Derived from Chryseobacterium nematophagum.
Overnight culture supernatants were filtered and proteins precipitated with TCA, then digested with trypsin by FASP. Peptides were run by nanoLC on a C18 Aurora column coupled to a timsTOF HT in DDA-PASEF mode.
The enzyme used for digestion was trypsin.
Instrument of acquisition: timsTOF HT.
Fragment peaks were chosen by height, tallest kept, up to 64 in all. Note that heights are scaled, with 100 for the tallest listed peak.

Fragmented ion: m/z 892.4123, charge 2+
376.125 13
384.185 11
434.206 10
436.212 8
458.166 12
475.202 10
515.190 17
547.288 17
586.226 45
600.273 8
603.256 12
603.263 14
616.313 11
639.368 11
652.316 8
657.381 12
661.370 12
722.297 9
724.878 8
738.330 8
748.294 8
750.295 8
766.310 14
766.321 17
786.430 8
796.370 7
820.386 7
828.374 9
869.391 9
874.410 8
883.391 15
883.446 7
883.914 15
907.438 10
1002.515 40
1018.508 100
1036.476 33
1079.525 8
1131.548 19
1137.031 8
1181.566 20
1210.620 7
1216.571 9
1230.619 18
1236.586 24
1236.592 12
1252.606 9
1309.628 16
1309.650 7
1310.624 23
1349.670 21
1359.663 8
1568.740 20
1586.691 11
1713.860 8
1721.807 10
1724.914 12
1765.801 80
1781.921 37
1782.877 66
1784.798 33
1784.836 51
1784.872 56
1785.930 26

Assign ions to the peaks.
661.370: y5, 1018.508: y8 +PME, 1181.566: y9 +Y, 1252.606: y10 +A, 1309.628: y11 +G, 1568.740: y13 +C[+57.0215]V, 828.374: y14(2+) +S, 376.125: b3 +QSC[+57.0215], 475.202: b4 +V, 603.256: b6 +GA, 766.321: b7 +Y, 458.166: b4-NH3, 515.190: b5-NH3, 586.226: b6-NH3, 1310.624: y11 M+1

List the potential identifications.
QSC[+57.0215]VGAYPMEC[+57.0215]LQIK (prob. 0.99)

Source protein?
DUF4377 domain-containing protein (D1631_14440, A0A3M7TIW4), residues 65 to 79 (not unique: other genes encoding it, 1).